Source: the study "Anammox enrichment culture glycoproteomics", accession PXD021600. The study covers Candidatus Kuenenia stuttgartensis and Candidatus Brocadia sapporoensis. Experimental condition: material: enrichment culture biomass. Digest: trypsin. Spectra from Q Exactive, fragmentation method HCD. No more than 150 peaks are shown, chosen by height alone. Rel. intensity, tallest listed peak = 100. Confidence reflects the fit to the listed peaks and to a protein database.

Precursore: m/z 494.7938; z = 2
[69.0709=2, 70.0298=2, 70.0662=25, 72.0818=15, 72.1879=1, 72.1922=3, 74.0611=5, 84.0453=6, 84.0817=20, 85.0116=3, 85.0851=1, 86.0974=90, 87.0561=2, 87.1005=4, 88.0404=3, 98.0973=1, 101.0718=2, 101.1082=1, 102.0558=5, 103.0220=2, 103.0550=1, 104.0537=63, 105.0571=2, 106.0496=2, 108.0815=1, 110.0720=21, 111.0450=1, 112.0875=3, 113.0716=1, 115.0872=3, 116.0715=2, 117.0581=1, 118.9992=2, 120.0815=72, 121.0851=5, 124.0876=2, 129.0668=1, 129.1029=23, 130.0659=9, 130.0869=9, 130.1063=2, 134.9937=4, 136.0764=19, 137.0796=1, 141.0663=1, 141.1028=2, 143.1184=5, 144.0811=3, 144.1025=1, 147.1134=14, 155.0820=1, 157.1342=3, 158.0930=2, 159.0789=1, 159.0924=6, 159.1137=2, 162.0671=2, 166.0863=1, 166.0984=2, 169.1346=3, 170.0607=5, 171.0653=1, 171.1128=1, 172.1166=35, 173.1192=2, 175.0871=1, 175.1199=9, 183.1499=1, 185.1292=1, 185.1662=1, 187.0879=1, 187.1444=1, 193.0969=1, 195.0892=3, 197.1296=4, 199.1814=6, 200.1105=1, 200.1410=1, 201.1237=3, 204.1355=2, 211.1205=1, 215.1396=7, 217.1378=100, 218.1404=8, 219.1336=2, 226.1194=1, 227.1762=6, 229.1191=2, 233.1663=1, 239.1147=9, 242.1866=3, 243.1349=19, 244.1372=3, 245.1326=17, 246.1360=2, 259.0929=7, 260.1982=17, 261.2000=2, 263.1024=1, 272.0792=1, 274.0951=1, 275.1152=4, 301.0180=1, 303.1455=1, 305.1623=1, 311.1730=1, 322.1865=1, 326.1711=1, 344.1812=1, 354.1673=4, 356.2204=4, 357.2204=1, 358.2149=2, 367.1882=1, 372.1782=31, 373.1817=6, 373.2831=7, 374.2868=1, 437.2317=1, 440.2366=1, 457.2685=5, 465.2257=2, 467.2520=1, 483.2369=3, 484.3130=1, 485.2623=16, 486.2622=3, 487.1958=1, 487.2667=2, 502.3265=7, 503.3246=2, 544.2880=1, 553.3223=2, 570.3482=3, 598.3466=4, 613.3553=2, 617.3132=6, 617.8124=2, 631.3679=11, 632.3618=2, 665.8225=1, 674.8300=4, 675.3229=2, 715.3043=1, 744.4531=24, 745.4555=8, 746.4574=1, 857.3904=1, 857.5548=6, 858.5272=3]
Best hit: MLLEEILK (prob. 99%)
PTMs: none
Calculated monoisotopic mass: 987.5675 Da
Precursor error: +5.7 ppm
Matched intensity: 58%
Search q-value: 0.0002
Precursor neutral mass: 987.573 Da
Residues whose order the peaks leave open: M1-L2
Interpreted peaks:
| m/z | ion |
|---|---|
| 147.11 | y(1) +K |
| 260.20 | y(2) +L |
| 373.28 | y(3) +I |
| 502.33 | y(4) +E |
| 631.37 | y(5) +E |
| 744.45 | y(6) +L |
| 245.13 | b(2) +ML |
| 358.21 | b(3) +L |
| 129.10 | y(1)-H2O |
| 130.09 | y(1)-NH3 |
| 242.19 | y(2)-H2O |
| 484.31 | y(4)-H2O |
| 613.36 | y(5)-H2O |
| 217.14 | a(2) |
| 199.18 | internal LL-CO |
| 215.14 | internal LE-CO |
| 227.18 | internal LL |
| 243.13 | internal LE |
| 259.09 | internal EE |
| 354.17 | internal LEE-H2O |
| 356.22 | internal LLE |
| 372.18 | internal LEE |
| 485.26 | internal LLEE |
| 84.05 | E-H2O immonium |
| 84.08 | K-NH3 immonium |
| 86.10 | L/I immonium |
| 101.11 | K immonium |
| 102.06 | E immonium |
| 104.05 | M immonium |
| 85.09 | K-NH3 immonium isotope |
| 87.10 | L/I immonium isotope |
| 105.06 | M immonium isotope |
| 130.11 | y(1)-H2O isotope |
| 218.14 | a(2) isotope |
| 244.14 | internal LE isotope |
| 246.14 | b(2) isotope |
| 261.20 | y(2) isotope |
| 357.22 | internal LLE isotope |
| 373.18 | internal LEE isotope |
| 374.29 | y(3) isotope |
| 486.26 | internal LLEE isotope |
| 487.27 | internal LLEE 2nd isotope |
| 745.46 | y(6) isotope |
| 746.46 | y(6) 2nd isotope |